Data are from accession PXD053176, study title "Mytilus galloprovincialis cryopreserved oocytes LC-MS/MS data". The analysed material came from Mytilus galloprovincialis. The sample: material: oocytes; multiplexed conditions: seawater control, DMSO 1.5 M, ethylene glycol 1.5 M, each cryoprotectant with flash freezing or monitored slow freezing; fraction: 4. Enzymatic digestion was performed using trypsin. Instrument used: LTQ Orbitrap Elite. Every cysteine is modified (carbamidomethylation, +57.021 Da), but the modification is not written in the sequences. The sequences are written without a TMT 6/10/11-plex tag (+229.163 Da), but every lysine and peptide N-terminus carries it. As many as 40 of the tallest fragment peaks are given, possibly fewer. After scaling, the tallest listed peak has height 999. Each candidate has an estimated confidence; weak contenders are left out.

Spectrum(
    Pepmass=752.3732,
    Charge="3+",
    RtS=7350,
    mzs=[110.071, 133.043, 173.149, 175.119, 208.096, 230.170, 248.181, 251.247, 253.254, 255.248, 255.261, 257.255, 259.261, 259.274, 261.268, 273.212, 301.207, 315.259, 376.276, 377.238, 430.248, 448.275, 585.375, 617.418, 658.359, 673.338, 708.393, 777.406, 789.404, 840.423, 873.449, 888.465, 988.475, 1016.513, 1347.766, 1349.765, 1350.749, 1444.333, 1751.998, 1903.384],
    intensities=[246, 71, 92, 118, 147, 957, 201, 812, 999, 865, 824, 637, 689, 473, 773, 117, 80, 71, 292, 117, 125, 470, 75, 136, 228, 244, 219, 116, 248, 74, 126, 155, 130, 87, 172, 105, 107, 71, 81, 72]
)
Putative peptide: FAPYCTAVQDTVGQAQNR
Reliability: fairly confident
Elemental formula: C94[13C]4H152N27[15N]O31S
Calculated mass: 2254.1004 Da
Precursor mass error: -1.1 ppm
Cleavages seen: 7 of 17
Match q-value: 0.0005
Identified fragments: 175.119: y1, 673.338: y6, 873.449: y8, 988.475: y9, 377.238: b1, 448.275: b2, 708.393: b4, 133.043: imm(C(cam)), 230.170: tag ion